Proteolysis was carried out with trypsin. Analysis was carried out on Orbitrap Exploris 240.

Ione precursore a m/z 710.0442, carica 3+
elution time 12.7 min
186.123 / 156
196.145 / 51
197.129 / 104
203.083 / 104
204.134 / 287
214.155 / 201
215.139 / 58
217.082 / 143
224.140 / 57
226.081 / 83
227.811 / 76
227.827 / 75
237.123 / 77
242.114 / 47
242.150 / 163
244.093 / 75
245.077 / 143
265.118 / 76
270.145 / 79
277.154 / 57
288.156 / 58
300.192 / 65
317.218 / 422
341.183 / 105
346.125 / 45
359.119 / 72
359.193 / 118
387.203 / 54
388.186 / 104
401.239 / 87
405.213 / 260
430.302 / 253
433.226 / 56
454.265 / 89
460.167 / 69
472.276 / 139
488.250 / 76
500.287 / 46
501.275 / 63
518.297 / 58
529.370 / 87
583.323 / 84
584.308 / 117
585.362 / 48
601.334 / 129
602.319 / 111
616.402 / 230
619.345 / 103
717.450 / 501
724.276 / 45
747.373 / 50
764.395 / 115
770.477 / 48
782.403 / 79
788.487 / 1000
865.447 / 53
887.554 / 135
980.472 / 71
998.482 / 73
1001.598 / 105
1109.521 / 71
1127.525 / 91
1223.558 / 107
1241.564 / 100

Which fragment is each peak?
y2-H2O	186.123
int. LT-H2O	197.129
y2	204.134
a2	214.155
int. LT	215.139
int. TD	217.082
b2-H2O	224.140
int. EN-H2O	226.081
int. TY-CO	237.123
b2	242.150
int. EN	244.093
int. DE	245.077
int. TY	265.118
int. TSV-H2O	270.145
int. LY	277.154
int. TSV	288.156
y3-NH3	300.192
y3	317.218
int. TDE	346.125
int. DEN	359.119
int. VATS	359.193
b3-H2O	387.203
b3-NH3	388.186
int. TSVI	401.239
b3	405.213
y4	430.302
int. TDEN	460.167
b4-H2O	500.287
b4-NH3	501.275
b4	518.297
y5	529.370
b5-H2O	601.334
b5-NH3	602.319
y6	616.402
b5	619.345
y7	717.450
b6-H2O	764.395
y8-H2O	770.477
b6	782.403
y8	788.487
b7-H2O	865.447
y9	887.554
b8-H2O	980.472
b8	998.482
y10	1001.598
b9-H2O	1109.521
b9	1127.525
b10-H2O	1223.558
b10	1241.564

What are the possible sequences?
QLYLTYTDENVATSVILGK 98%

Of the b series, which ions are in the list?
b2, b3, b4, b5, b6, b8, b9 and b10.

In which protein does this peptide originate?
Major outer membrane protein (FZK63_00410, A0A5Y8WDG0), residues 122 to 140; it is shared, with other genes numbering 3.

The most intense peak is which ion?
Assignment for m/z 788.487: y8, i.e. the last 8 residues (ATSVILGK), charge 1+.